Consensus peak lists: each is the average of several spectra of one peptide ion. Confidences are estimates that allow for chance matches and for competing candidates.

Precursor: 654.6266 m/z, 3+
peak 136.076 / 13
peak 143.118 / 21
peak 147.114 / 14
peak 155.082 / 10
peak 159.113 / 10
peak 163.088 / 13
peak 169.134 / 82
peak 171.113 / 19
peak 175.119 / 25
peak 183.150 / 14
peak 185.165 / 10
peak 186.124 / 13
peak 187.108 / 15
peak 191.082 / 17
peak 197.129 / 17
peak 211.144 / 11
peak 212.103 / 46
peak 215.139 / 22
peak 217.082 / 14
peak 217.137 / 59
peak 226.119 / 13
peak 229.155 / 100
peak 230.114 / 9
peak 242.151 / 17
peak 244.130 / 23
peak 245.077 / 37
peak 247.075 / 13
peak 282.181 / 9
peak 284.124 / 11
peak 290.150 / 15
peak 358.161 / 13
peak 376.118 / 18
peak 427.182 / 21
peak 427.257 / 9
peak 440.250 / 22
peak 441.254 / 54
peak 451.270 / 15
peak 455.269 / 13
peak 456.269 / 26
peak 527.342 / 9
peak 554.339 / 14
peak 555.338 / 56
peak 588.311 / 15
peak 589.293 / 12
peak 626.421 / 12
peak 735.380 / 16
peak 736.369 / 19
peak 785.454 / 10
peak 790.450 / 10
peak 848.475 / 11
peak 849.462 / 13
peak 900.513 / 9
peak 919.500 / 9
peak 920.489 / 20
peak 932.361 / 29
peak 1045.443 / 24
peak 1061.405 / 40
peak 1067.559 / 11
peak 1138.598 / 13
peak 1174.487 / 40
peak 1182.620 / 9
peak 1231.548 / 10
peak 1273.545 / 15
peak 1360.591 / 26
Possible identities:
1) IMDELSVISC(gsh)DLYR [90%]
Molecular formula: C81H132N20O30S3
Explained intensity: 16%
Backbone bonds with an ion: 5 of 13
Order not shown by the fragments: I1-L5, S6-V7, S9-D11, L12-Y13
Annotation:
136.08  Imm-Y
175.12  y1
217.14  a2
451.27  y3
1061.41  y6
1174.49  y7
1360.59  y9

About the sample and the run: Biological source: Escherichia coli. The spectra were recorded with HCD fragmentation.